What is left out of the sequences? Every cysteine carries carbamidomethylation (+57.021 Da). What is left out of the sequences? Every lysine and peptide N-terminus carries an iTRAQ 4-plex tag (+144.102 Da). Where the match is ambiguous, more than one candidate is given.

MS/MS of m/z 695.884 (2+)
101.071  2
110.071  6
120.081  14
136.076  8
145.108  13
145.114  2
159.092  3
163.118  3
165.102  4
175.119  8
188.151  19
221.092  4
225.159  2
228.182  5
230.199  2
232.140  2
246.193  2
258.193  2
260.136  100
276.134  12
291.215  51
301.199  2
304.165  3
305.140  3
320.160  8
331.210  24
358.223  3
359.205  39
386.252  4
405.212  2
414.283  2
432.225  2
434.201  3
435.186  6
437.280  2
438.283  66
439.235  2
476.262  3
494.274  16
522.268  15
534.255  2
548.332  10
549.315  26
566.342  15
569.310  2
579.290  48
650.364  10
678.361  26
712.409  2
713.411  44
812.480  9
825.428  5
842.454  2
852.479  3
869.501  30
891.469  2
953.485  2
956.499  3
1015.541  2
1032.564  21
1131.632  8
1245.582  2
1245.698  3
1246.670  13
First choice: DVYGVFQFK (0.99)
Mods: only the fixed ones
Molecular formula: C62[13C]6H99N13[15N]2O16
Calculated mass: 1389.7536 Da
Protein: Dolichyl-diphosphooligosaccharide--protein glycosyltransferase 48 kDa subunit (Ddost, O54734)
Location: 368-376
Taxon: Mus musculus
Observed mass: 1389.753 Da
Cleavage: one end was not made by the enzyme
Residues the ladder does not order: none
Matched peaks:
101.071,imm Q
120.081,imm F
136.076,imm Y
145.108,cleaved tag
221.092,internal-YG
232.140,a1
260.136,b1
276.134,internal-FQ
291.215,y1
304.165,internal-GVF
320.160,internal-VYG
331.210,a2
359.205,b2
432.225,internal-GVFQ
438.283,y2
494.274,a3
522.268,b3
548.332,y3-18
549.315,y3-17
566.342,y3
579.290,b4
650.364,a5
678.361,b5
713.411,y4
812.480,y5
825.428,b6
852.479,y6-17
869.501,y6
953.485,b7
1015.541,y7-17
1032.564,y7
1131.632,y8

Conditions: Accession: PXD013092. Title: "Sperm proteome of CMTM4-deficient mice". Species of origin: Mus musculus. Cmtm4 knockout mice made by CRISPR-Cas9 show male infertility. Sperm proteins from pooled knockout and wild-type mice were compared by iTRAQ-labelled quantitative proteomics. Sample details: material: sperm; itraq mix: Cmtm4 knockout and wild type. Proteins were cut into peptides with trypsin. Data were collected on Q Exactive.